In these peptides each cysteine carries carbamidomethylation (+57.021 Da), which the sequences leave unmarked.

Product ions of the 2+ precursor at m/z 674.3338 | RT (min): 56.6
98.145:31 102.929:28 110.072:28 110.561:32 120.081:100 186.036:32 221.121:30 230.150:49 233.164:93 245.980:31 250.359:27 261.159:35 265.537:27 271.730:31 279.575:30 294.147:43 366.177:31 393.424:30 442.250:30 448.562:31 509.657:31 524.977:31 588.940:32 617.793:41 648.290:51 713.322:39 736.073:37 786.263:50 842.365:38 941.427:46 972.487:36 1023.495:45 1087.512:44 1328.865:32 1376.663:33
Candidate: LFDEAHEVIM[Oxidation]K (confidence 0.99)
Monoisotopic mass: 1346.6540 Da | Protein: glutathione transferase (gstt1a, A0A671X715) | Position in protein: 246-256 | Residues whose order the peaks leave open: E4-H6, M10-K11
What each peak is:
294.15,y2
972.49,y8
1087.51,y9
617.79,y10++
261.16,b2
713.32,b6
842.37,b7
941.43,b8
230.15,y2-CH4SO
233.16,a2
366.18,internal HEV
110.07,immonium H
120.08,immonium F

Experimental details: Sample from Sparus aurata. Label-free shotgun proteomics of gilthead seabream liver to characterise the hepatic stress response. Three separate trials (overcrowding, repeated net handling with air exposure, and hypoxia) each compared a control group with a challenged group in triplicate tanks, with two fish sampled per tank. Sample details: material: liver; trial: net handling; time: 45 days. The proteins underwent trypsin digestion. Measurements were performed with Q Exactive as the instrument.